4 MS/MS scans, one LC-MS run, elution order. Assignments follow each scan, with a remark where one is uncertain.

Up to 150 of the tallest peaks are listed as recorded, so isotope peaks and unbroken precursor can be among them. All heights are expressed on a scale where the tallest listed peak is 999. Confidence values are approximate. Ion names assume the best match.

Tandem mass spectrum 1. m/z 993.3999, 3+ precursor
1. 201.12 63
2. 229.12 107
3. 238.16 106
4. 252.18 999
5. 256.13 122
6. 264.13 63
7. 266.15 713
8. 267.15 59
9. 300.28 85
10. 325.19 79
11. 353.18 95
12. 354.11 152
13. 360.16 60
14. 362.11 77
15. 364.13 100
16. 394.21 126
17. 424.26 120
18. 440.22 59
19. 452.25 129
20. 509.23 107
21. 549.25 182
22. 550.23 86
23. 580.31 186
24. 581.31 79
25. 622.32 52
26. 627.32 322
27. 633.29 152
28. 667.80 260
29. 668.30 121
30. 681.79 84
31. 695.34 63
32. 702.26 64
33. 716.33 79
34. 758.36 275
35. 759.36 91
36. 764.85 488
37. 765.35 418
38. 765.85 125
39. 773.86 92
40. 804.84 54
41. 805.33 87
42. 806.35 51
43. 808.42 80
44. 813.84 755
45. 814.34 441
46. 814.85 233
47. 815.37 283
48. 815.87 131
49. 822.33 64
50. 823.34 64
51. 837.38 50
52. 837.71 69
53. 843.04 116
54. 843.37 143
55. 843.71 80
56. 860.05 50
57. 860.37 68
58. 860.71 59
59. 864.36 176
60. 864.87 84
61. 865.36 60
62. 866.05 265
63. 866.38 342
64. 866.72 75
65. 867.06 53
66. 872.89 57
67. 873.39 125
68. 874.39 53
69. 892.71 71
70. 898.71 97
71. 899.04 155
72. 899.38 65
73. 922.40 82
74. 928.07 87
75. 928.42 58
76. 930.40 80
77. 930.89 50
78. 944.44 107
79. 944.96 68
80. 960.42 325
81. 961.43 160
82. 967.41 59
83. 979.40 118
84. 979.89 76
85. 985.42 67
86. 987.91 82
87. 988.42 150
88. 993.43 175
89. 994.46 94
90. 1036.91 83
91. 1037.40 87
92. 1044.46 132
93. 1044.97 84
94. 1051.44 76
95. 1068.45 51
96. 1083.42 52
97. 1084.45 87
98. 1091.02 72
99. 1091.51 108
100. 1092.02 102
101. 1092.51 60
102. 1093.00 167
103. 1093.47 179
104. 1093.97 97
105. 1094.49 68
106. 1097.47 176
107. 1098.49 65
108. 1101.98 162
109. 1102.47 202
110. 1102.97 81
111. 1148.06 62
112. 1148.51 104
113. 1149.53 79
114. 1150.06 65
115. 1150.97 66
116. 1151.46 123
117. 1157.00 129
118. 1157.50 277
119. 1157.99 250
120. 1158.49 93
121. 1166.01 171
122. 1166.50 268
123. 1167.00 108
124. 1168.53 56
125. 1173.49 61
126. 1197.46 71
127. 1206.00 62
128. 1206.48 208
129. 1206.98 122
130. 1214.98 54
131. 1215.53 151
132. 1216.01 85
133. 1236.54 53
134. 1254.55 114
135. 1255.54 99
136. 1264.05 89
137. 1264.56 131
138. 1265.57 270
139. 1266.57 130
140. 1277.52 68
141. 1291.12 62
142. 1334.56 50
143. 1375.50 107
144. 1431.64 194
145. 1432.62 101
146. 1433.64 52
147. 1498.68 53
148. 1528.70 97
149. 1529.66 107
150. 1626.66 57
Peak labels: y2 +AR(+6) 252.18; y5 +PYD 627.32; y6 +M 758.36; y7 +D 873.39; y8 +S 960.42; y9 +H 1097.47; y9(2+) 549.25; y10 +A 1168.53; y11 +P 1265.57; y11(2+) 633.29; y14 +PPS(ph) 1626.66; y14(2+) 813.84; y15(2+) +T 864.36; y17(2+) +DD 979.40; y18(2+) +D 1036.91; y20(2+) +DL 1150.97; y21(2+) +Q 1214.98; b3 +SVS(ph) 354.11; b5 +PV 550.23; y12-H3PO4(2+) 667.80; y13-H3PO4 1431.64; y13-H3PO4(2+) 716.33; y14-H3PO4 1528.70; y14-H3PO4(2+) 764.85; y14-H2O(2+) 804.84; y14-NH3(2+) 805.33; y15-H3PO4(2+) 815.37; y16-H3PO4(2+) 872.89; y17-H3PO4(2+) 930.40; y18-H3PO4(2+) 987.91; y19-H3PO4(2+) 1044.46; y19-H2O(2+) 1084.45; y20-H3PO4(2+) 1101.98; y21-H3PO4(2+) 1166.01; y21-H2O(2+) 1206.00; y21-NH3(2+) 1206.48; y22-H3PO4(2+) 1215.53; y22-H2O(2+) 1255.54; y23-H3PO4(2+) 1264.05; b3-H3PO4 256.13; b4-H3PO4 353.18; b5-H3PO4 452.25; b6-H3PO4 580.31; b7-H3PO4 695.34; b8-H3PO4 808.42; b12-H3PO4 1254.55; DL-CO internal 201.12; DL internal 229.12; PVQ internal 325.19; PPS(ph) internal 362.11; VS(ph)P internal 364.13; b6-H3PO4+i 581.31; y6+i 759.36; y14-H3PO4(2+)+i 765.35; y14-H3PO4(2+)+2i 765.85; y14(2+)+i 814.34; y14(2+)+2i 814.85; y15-H3PO4(2+)+i 815.87; y15(2+)+i 864.87; y7+i 874.39; y8+i 961.43; y18-H3PO4(2+)+i 988.42; y18(2+)+i 1037.40; y9+i 1098.49; y20-H3PO4(2+)+i 1102.47; y20-H3PO4(2+)+2i 1102.97; y21-H3PO4(2+)+i 1166.50; y21-H3PO4(2+)+2i 1167.00; y21-NH3(2+)+i 1206.98; y23-H3PO4(2+)+i 1264.56; y11+i 1266.57
ID: SVS(ph)PVQDLDDDTPPS(ph)PAHSDMPYDAR(+6)
Assignment confidence: fair
Lower-ranked matches: S(ph)VSPVQDLDDDTPPS(ph)PAHSDMPYDAR(+6) - speculative
Same sequence; the site is what is uncertain.

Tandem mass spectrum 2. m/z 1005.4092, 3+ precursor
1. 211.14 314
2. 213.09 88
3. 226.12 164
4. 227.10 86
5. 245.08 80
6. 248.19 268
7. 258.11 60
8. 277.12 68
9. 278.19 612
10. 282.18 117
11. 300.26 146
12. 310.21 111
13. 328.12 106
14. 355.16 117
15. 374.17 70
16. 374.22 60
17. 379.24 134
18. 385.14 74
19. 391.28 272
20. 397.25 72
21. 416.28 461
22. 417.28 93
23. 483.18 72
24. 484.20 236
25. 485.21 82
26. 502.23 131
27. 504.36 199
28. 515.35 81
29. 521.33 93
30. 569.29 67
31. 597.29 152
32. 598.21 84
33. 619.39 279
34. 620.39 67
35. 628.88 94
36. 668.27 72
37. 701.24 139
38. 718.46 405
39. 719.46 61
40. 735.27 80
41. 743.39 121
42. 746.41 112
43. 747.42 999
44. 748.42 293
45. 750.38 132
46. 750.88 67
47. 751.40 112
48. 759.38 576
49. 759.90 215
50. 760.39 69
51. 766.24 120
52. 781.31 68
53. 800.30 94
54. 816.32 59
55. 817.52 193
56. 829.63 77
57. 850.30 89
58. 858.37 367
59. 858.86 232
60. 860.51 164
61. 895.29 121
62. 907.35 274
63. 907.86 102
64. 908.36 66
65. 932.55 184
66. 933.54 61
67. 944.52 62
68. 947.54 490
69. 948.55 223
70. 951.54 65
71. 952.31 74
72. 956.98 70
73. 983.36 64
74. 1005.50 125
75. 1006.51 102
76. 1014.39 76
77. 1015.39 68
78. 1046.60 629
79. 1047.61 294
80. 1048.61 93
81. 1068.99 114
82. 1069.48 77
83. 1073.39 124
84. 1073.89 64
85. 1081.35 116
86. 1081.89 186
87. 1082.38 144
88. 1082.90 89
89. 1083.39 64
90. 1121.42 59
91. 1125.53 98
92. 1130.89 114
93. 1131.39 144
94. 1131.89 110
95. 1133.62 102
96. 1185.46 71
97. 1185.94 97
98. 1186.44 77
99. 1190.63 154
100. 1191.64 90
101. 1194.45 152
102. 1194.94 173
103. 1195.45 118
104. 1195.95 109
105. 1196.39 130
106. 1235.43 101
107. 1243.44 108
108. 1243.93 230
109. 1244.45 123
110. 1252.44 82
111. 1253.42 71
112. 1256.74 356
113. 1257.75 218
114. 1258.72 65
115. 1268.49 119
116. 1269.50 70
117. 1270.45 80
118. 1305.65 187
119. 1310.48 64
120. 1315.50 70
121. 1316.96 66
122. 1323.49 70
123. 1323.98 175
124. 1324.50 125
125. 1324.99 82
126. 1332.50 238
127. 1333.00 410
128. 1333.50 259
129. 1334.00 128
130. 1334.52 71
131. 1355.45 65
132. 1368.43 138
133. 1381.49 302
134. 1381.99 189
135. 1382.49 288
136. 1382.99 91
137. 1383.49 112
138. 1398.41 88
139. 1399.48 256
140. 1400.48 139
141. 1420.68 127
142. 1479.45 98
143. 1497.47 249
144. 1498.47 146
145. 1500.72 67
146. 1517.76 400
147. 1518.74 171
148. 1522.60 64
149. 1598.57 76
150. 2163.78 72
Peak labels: y2 +PR(+6) 278.19; y3 +L 391.28; y4 +L 504.36; y5 +D 619.39; y6 +V 718.46; y7 +V 817.52; y8 +D 932.55; y9 +N 1046.60; y10 +S 1133.62; y11 +G 1190.63; y12 +D 1305.65; y13 +D 1420.68; y14 +P 1517.76; y14(2+) 759.38; b7 766.24; b8 +E 895.29; b9 +G 952.31; b10 +E 1081.35; b11 +D 1196.39; b12 +G 1253.42; b13 +D 1368.43; b14 +E 1497.47; y14-NH3 1500.72; y14-H2O(2+) 750.38; b6-H3PO4(2+) 277.12; b7-H3PO4 668.27; b10-H3PO4 983.36; b13-H3PO4 1270.45; b14-H3PO4 1399.48; b14-H2O 1479.45; PDD internal 328.12; PDDG internal 385.14; y5+i 620.39; y6+i 719.46; y14-H2O(2+)+i 750.88; y11+i 1191.64; b14-H3PO4+i 1400.48; b14+i 1498.47
ID: HS(ph)TSGTDEGEDGDEPDDGSNDVVDLLPR(+6)
Assignment confidence: tentative
Lower-ranked matches: HSTS(ph)GTDEGEDGDEPDDGSNDVVDLLPR(+6) - speculative; HST(ph)SGTDEGEDGDEPDDGSNDVVDLLPR(+6) - speculative; HSTSGT(ph)DEGEDGDEPDDGSNDVVDLLPR(+6) - speculative
Same sequence; the site is what is uncertain.

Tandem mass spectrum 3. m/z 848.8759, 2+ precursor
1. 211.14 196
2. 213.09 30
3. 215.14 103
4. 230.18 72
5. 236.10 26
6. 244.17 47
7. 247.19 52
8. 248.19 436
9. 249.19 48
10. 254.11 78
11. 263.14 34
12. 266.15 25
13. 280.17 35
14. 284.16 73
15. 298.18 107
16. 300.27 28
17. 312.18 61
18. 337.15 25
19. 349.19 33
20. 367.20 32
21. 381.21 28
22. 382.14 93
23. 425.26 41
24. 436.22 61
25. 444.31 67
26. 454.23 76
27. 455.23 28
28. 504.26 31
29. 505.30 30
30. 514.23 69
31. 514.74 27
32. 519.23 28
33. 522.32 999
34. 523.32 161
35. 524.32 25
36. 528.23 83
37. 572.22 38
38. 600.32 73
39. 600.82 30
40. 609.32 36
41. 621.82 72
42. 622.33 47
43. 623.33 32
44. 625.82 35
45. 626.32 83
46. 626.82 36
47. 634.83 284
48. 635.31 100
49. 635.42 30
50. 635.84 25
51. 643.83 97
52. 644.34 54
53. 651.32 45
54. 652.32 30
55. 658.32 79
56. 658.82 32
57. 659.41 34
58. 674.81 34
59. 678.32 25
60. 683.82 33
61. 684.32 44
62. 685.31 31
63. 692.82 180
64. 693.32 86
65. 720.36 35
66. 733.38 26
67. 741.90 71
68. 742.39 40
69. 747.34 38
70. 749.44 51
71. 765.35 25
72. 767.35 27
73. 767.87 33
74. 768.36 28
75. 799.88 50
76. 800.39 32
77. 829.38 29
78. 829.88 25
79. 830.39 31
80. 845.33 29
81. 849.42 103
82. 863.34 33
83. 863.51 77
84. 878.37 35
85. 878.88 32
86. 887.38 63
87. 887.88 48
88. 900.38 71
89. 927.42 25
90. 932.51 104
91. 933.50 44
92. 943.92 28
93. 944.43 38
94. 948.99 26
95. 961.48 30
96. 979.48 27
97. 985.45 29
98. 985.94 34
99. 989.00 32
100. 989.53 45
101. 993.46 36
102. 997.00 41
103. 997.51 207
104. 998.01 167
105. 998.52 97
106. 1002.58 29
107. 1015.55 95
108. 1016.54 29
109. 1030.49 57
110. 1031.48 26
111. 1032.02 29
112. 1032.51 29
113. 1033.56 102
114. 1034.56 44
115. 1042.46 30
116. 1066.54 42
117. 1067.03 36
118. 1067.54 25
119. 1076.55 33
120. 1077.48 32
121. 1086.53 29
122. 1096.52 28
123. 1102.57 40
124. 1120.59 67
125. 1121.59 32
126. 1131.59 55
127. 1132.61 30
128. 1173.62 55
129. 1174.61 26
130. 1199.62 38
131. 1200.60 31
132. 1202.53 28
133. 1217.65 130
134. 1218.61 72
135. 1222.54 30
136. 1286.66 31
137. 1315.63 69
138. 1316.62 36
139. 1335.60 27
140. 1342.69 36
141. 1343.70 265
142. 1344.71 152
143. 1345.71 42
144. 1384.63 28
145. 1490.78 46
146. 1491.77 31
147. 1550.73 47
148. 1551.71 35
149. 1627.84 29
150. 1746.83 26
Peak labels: y2 +MR(+6) 312.18; y3 +L 425.26; y4 +P 522.32; y6 +NI 749.44; y8 +S(ph)N 1030.49; y11 +PST 1315.63; y11(2+) 658.32; b2 +TI 215.14; b3 +S(ph) 382.14; y4-NH3 505.30; y8-H3PO4 932.51; y9-H3PO4 1033.56; y10-H3PO4 1120.59; y11-H3PO4 1217.65; y11-H3PO4(2+) 609.32; y12-H3PO4 1384.63; y12-H3PO4(2+) 692.82; b3-H3PO4 284.16; b4-H3PO4 381.21; parent-H3PO4(2+) 799.88; y4+i 523.32; y11(2+)+i 658.82; y12-H3PO4(2+)+i 693.32; parent-H3PO4(2+)+i 800.39; y8+i 1031.48; y9-H3PO4+i 1034.56; y10-H3PO4+i 1121.59
ID: TIS(ph)PSTS(ph)NNIPLMR(+6)
Assignment confidence: firm
Precursor mass error: -1.6 ppm | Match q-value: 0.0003

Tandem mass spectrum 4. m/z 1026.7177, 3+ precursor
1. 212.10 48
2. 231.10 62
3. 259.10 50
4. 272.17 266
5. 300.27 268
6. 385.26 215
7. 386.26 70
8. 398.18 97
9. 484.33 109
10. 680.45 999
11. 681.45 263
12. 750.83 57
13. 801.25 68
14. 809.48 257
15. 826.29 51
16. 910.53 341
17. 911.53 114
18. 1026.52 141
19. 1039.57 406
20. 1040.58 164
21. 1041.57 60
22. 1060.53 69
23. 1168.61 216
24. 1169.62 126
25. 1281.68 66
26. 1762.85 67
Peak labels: y2 +PR 272.17; y3 +I 385.26; y4 +V 484.33; y6 +PV 680.45; y7 +E 809.48; y8 +T 910.53; y9 +E 1039.57; y10 +E 1168.61; y11 +L 1281.68; b2 +NP 212.10; b3 +W 398.18; b7-H3PO4 826.29; ET internal 231.10; y3+i 386.26; y6+i 681.45; y8+i 911.53; y9+i 1040.58
ID: NPWS(ph)DDES(ph)KS(ph)ES(ph)DLEETEPVVIPR
Assignment confidence: fair

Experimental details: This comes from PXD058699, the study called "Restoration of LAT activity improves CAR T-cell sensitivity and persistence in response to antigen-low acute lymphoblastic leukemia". The analysed material came from Homo sapiens. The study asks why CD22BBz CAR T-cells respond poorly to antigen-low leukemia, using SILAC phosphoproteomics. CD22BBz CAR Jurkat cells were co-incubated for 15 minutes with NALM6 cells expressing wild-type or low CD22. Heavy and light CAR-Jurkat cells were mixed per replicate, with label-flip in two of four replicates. Conditions of this sample: strain: Jurkat (CD22BBz CAR clone) co-incubated with NALM6; material: cells; time: 15 min co-incubation; extract: phosphopeptides (TiO2 and Fe-NTA enrichment); fraction: high pH fraction 5. Proteolysis was carried out with trypsin. Instrument used: Q Exactive HF-X. Fragmentation used: HCD.